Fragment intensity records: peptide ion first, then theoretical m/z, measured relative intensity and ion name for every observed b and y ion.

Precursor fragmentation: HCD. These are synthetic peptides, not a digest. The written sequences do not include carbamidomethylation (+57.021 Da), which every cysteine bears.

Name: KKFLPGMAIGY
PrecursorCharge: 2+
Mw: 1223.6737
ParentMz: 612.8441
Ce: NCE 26
productMz: [1043.607, 986.586, 873.502, 821.423, 802.464, 708.339, 614.402, 522.307, 517.350, 493.796, 437.254, 423.224, 404.266, 401.736, 352.187, 257.197, 239.103, 182.081]
abundance: [290, 780, 940, 90, 210, 1000, 70, 430, 930, 670, 450, 40, 70, 40, 280, 130, 920, 560]
annotation: ["b10", "b9", "b8", "y8", "b7", "y7", "b5", "b10(2+)", "b4", "b9(2+)", "b8(2+)", "y4", "b3", "b7(2+)", "y3", "b2", "y2", "y1"]

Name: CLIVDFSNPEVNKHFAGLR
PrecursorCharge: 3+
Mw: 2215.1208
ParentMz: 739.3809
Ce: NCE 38
productMz: [1468.766, 1381.734, 1267.691, 1170.638, 1046.498, 1041.595, 942.527, 915.468, 865.934, 828.484, 808.421, 700.389, 691.370, 634.349, 563.330, 521.301, 416.262, 387.206, 345.224, 288.203, 274.122, 175.119]
abundance: [40, 80, 540, 90, 70, 230, 340, 30, 30, 150, 40, 550, 40, 380, 290, 20, 190, 370, 130, 30, 1000, 270]
annotation: ["y13", "y12", "y11", "y10", "b9", "y9", "y8", "y16(2+)", "y15(2+)", "y7", "y14(2+)", "y6", "y12(2+)", "y11(2+)", "y5", "y9(2+)", "y4", "b3", "y3", "y2", "b2", "y1"]

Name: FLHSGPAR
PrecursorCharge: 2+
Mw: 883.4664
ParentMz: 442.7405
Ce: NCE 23
productMz: [624.321, 542.272, 487.262, 485.251, 400.230, 398.219, 369.206, 343.209, 312.664, 261.160, 175.119]
abundance: [190, 10, 280, 40, 100, 180, 100, 20, 1000, 50, 20]
annotation: ["y6", "b5", "y5", "b4", "y4", "b3", "y7(2+)", "y3", "y6(2+)", "b2", "y1"]

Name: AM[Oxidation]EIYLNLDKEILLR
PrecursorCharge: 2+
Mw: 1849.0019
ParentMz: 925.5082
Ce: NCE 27
productMz: [1675.898, 1631.937, 1562.813, 1502.894, 1449.729, 1389.810, 1336.645, 1226.747, 1113.663, 1079.508, 999.620, 964.481, 889.990, 886.536, 851.397, 816.472, 771.509, 751.951, 737.354, 725.368, 695.409, 643.414, 624.270, 613.877, 557.335, 514.371, 461.206, 401.287, 348.122, 288.203, 219.080, 175.119]
abundance: [20, 130, 20, 120, 50, 1000, 50, 660, 820, 40, 270, 60, 120, 370, 30, 430, 330, 380, 130, 20, 350, 130, 220, 60, 30, 140, 380, 130, 620, 80, 270, 190]
annotation: ["b14", "y13", "b13", "y12", "b12", "y11", "b11", "y10", "y9", "b9", "y8", "b8", "y14(2+)", "y7", "b7", "y13(2+)", "y6", "y12(2+)", "b6", "b12(2+)", "y11(2+)", "y5", "b5", "y10(2+)", "y9(2+)", "y4", "b4", "y3", "b3", "y2", "b2", "y1"]

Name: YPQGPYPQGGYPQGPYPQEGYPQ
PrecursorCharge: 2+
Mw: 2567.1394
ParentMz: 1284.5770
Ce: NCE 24
productMz: [1975.897, 1862.834, 1750.786, 1490.670, 1433.648, 1360.617, 1305.590, 1208.537, 1135.505, 1078.484, 1045.474, 988.452, 931.431, 818.368, 706.320, 593.257, 543.256, 464.214, 407.193, 389.182, 244.129, 147.076]
abundance: [30, 30, 410, 100, 300, 340, 20, 620, 180, 50, 60, 30, 60, 380, 120, 40, 20, 30, 50, 20, 1000, 50]
annotation: ["b18", "y17", "b16", "b14", "b13", "y12", "b12", "b11", "y10", "y9", "b10", "b9", "b8", "y7", "b6", "y5", "b5", "y4", "y3", "b3", "y2", "y1"]

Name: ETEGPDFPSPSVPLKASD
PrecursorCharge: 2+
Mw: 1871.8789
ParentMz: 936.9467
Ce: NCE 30
productMz: [1513.753, 1456.732, 1359.679, 1244.652, 1243.548, 1097.584, 1000.531, 960.395, 913.499, 816.446, 776.310, 757.380, 728.870, 630.346, 629.241, 622.830, 549.295, 533.293, 457.253, 420.209, 231.098, 221.077]
abundance: [40, 50, 20, 80, 30, 460, 70, 20, 200, 20, 100, 30, 50, 1000, 60, 30, 20, 30, 20, 240, 110, 20]
annotation: ["y15", "y14", "y13", "y12", "b12", "y11", "y10", "b9", "y9", "y8", "b7", "y15(2+)", "y14(2+)", "y6", "b6", "y12(2+)", "y11(2+)", "y5", "y9(2+)", "y4", "b2", "y2"]

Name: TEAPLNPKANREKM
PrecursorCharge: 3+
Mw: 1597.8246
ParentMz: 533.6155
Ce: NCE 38
productMz: [1200.652, 1087.568, 973.525, 876.472, 749.396, 748.377, 684.874, 677.340, 649.356, 600.830, 544.287, 487.266, 438.740, 302.135, 278.153, 231.098, 204.102, 150.058]
abundance: [98, 293, 1000, 98, 134, 293, 537, 73, 720, 134, 402, 378, 110, 73, 49, 927, 85, 195]
annotation: ["y10", "y9", "y8", "y7", "y13(2+)", "y6", "y12(2+)", "y5", "y11(2+)", "y10(2+)", "y9(2+)", "y8(2+)", "y7(2+)", "b3", "y2", "b2", "y3(2+)", "y1"]

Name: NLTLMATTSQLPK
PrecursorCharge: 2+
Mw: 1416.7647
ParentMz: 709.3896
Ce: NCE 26
productMz: [1190.645, 1174.614, 1089.597, 1061.530, 976.513, 933.471, 845.473, 774.436, 745.391, 673.388, 644.344, 595.826, 573.307, 572.340, 545.302, 485.308, 442.266, 357.250, 329.182, 244.166, 228.134, 147.113]
abundance: [740, 90, 590, 20, 1000, 20, 830, 520, 50, 240, 120, 40, 150, 180, 50, 60, 160, 140, 330, 470, 590, 90]
annotation: ["y11", "b11", "y10", "b10", "y9", "b9", "y8", "y7", "b7", "y6", "b6", "y11(2+)", "b5", "y5", "y10(2+)", "y4", "b4", "y3", "b3", "y2", "b2", "y1"]